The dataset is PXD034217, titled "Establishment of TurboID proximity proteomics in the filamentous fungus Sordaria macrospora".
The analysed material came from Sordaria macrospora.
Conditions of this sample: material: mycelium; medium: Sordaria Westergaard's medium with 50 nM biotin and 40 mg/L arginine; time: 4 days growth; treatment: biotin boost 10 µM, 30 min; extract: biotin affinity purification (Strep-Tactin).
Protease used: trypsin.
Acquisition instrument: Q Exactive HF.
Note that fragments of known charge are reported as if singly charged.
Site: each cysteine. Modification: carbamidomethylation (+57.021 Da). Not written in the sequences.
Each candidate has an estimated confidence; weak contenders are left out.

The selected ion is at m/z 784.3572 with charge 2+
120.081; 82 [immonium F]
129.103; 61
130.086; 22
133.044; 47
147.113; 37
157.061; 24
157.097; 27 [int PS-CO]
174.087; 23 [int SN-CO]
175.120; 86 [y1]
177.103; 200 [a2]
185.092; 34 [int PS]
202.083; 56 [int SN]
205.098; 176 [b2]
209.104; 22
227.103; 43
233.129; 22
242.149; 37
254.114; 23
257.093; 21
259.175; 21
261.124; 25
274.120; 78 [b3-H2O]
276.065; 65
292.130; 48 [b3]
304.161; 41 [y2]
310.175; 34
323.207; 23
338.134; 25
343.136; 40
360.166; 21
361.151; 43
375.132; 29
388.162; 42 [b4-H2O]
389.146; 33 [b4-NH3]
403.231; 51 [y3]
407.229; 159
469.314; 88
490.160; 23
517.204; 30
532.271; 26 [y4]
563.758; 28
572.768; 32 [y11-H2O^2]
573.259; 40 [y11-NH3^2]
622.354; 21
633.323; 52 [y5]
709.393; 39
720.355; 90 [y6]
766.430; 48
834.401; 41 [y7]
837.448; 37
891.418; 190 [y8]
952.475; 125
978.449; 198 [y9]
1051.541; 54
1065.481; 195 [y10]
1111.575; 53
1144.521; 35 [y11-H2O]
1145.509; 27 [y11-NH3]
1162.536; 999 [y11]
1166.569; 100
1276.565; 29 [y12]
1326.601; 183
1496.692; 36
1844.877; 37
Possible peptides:
1. GFSNPSSGNSTEVER (99%)
Calculated monoisotopic mass: 1566.6910 Da; Error: +5.6 ppm; Explained intensity: 63%; Cleavages seen: 13 of 14; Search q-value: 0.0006; Taxon: Sordaria macrospora; Precursor neutral mass: 1566.700 Da; Order taken from the database: G1-F2